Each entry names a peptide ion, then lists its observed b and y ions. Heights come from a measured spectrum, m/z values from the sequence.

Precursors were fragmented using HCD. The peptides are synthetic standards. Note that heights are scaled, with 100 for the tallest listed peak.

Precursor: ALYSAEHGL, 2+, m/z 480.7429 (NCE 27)
776.36 / 100 "y(7)"
613.29 / 51 "y(6)"
185.13 / 32 "b(2)"
526.26 / 19 "y(5)"
326.18 / 19 "y(3)"
388.68 / 17 "y(7)++"
132.10 / 15 "y(1)"
889.44 / 5 "y(8)"
455.22 / 5 "y(4)"

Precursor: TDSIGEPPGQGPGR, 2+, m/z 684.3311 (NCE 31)
765.40 / 100 "y(8)"
383.20 / 35 "y(8)++"
951.46 / 34 "y(10)"
304.11 / 15 "b(3)"
668.35 / 10 "y(7)"
217.08 / 9 "b(2)"
894.44 / 8 "y(9)"
1064.55 / 6 "y(11)"
386.21 / 5 "y(4)"
603.26 / 5 "b(6)"
175.12 / 3 "y(1)"
334.68 / 3 "y(7)++"

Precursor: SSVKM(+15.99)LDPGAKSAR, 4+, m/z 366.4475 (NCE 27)
343.70 / 100 "y(7)++"
589.34 / 6 "y(6)"
333.19 / 5 "y(3)"
531.27 / 4 "y(10)++"
175.07 / 4 "b(2)"
295.17 / 4 "y(6)++"
459.25 / 3 "y(13)+++"
430.24 / 3 "y(12)+++"
397.22 / 3 "y(11)+++"
686.39 / 3 "y(7)"
461.28 / 3 "y(4)"
532.32 / 2 "y(5)"
457.76 / 2 "y(9)++"
401.21 / 2 "y(8)++"
229.47 / 2 "y(7)+++"
595.32 / 2 "y(11)++"
175.12 / 2 "y(1)"
549.27 / 1 "b(5)"
402.23 / 1 "b(4)"
246.16 / 1 "y(2)"
275.14 / 1 "b(5)++"
231.15 / 1 "y(4)++"
662.35 / 1 "b(6)"
266.66 / 1 "y(5)++"
389.19 / 1 "b(7)++"
801.42 / 1 "y(8)"
777.38 / 1 "b(7)"
914.51 / 1 "y(9)"
274.14 / 1 "b(3)"
331.68 / 1 "b(6)++"
167.10 / 1 "y(3)++"

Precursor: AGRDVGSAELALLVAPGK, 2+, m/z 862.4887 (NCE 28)
301.19 / 100 "y(3)"
1423.79 / 84 "b(15)"
514.26 / 47 "b(11)++"
372.22 / 39 "y(4)"
570.80 / 36 "b(12)++"
1352.75 / 35 "b(14)"
627.35 / 22 "b(13)++"
1140.60 / 20 "b(12)"
1253.68 / 20 "b(13)"
1324.78 / 19 "y(14)"
1027.52 / 16 "b(11)"
147.11 / 15 "y(1)"
204.13 / 11 "y(2)"
584.38 / 7 "y(6)"
798.46 / 7 "y(16)++"
478.74 / 7 "b(10)++"
471.29 / 6 "y(5)"
1577.86 / 6 "b(17)"
422.20 / 5 "b(9)++"

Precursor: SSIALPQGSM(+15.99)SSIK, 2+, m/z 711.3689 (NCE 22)
950.46 / 100 "y(9)"
359.19 / 29 "b(4)"
472.28 / 23 "b(5)"
475.73 / 18 "y(9)++"
1063.55 / 8 "y(10)"
288.16 / 6 "b(3)"
532.28 / 6 "y(10)++"
1134.58 / 5 "y(11)"
725.35 / 3 "y(7)"
624.34 / 3 "y(12)++"
567.79 / 2 "y(11)++"
853.41 / 1 "y(8)"
147.11 / 1 "y(1)"
668.33 / 1 "y(6)"
569.33 / 1 "b(6)"
697.39 / 1 "b(7)"
434.26 / 1 "y(4)"
581.30 / 1 "y(5)"
1275.62 / 1 "b(13)"
175.07 / 1 "b(2)"
347.23 / 1 "y(3)"
260.20 / 1 "y(2)"
988.48 / 1 "b(10)"
754.41 / 1 "b(8)"
1162.54 / 1 "b(12)"
1247.67 / 1 "y(12)"
667.85 / 1 "y(13)++"
841.44 / 1 "b(9)"
1075.51 / 1 "b(11)"

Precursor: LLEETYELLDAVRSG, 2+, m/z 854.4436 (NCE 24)
604.30 / 100 "y(6)"
319.17 / 97 "y(3)"
717.39 / 80 "y(7)"
227.18 / 71 "b(2)"
959.52 / 67 "y(9)"
830.47 / 64 "y(8)"
1122.58 / 63 "y(10)"
1223.63 / 50 "y(11)"
489.28 / 43 "y(5)"
1481.71 / 36 "y(13)"
356.22 / 35 "b(3)"
773.41 / 33 "b(13)++"
1352.67 / 30 "y(12)"
418.24 / 28 "y(4)"
878.41 / 26 "b(7)"
485.26 / 26 "b(4)"
991.50 / 25 "b(8)"
586.31 / 24 "b(5)"
749.37 / 18 "b(6)"
1104.58 / 18 "b(9)"
741.36 / 13 "y(13)++"
1389.71 / 9 "b(12)"
1219.61 / 8 "b(10)"
1290.65 / 7 "b(11)"
816.93 / 7 "b(14)++"
797.90 / 4 "y(14)++"
1594.80 / 2 "y(14)"
612.32 / 2 "y(11)++"
163.07 / 1 "y(2)"

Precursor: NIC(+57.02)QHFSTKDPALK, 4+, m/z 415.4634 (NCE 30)
428.29 / 100 "y(4)"
147.11 / 35 "y(1)"
260.20 / 26 "y(2)"
214.65 / 23 "y(4)++"
477.91 / 13 "y(12)+++"
572.31 / 11 "y(10)++"
543.31 / 11 "y(5)"
331.23 / 11 "y(3)"
716.36 / 7 "y(12)++"
503.78 / 7 "y(9)++"
430.25 / 6 "y(8)++"
859.49 / 6 "y(8)"
671.41 / 4 "y(6)"
228.13 / 4 "b(2)"
272.16 / 3 "y(5)++"
386.73 / 3 "y(7)++"
772.46 / 3 "y(7)"
336.21 / 3 "y(6)++"
1006.56 / 3 "y(9)"
381.88 / 1 "y(10)+++"
467.22 / 1 "b(12)+++"
424.56 / 1 "y(11)+++"
388.16 / 1 "b(3)"

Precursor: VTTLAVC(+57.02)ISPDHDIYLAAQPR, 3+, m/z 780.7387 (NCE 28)
963.48 / 100 "y(17)++"
878.43 / 96 "y(15)++"
927.96 / 94 "y(16)++"
741.87 / 53 "y(13)++"
1070.55 / 49 "y(19)++"
698.35 / 35 "y(12)++"
201.12 / 31 "b(2)"
1020.02 / 30 "y(18)++"
542.30 / 26 "y(5)"
818.45 / 23 "y(7)"
798.41 / 22 "y(14)++"
486.29 / 22 "b(5)"
655.39 / 16 "y(6)"
471.27 / 15 "y(4)"
272.17 / 12 "y(2)"
1395.70 / 12 "y(12)"
1121.07 / 12 "y(20)++"
302.17 / 10 "b(3)"
415.26 / 9 "b(4)"
400.23 / 7 "y(3)"
1046.56 / 7 "y(9)"
592.31 / 7 "y(10)++"
1482.73 / 6 "y(13)"
931.54 / 6 "y(8)"
585.36 / 6 "b(6)"
1183.62 / 5 "y(10)"
745.39 / 4 "b(7)"
649.83 / 3 "y(11)++"
705.34 / 2 "b(13)++"
175.12 / 2 "y(1)"
328.20 / 2 "y(6)++"

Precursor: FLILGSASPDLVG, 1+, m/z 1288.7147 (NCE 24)
1213.68 / 100 "b(12)"
789.45 / 91 "b(8)"
1114.61 / 48 "b(11)"
587.30 / 38 "y(6)"
500.27 / 35 "y(5)"
802.39 / 27 "y(9)"
702.42 / 25 "b(7)"
915.48 / 22 "y(10)"
658.34 / 17 "y(7)"
1001.53 / 17 "b(10)"
631.38 / 10 "b(6)"
1028.56 / 9 "y(11)"
745.37 / 9 "y(8)"
374.24 / 8 "b(3)"
487.33 / 6 "b(4)"
544.35 / 6 "b(5)"
261.16 / 3 "b(2)"
886.50 / 3 "b(9)"

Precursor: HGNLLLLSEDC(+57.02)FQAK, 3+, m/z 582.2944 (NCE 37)
535.30 / 100 "b(5)"
422.21 / 87 "b(4)"
648.38 / 79 "b(6)"
984.41 / 37 "y(8)"
768.33 / 28 "y(6)"
309.13 / 25 "b(3)"
653.31 / 23 "y(5)"
493.28 / 16 "y(4)"
218.15 / 15 "y(2)"
346.21 / 14 "y(3)"
897.38 / 14 "y(7)"
195.09 / 11 "b(2)"
147.11 / 9 "y(1)"
1097.49 / 9 "y(9)"
268.15 / 9 "b(5)++"
761.47 / 7 "b(7)"
324.70 / 2 "b(6)++"
1210.58 / 2 "y(10)"
848.50 / 1 "b(8)"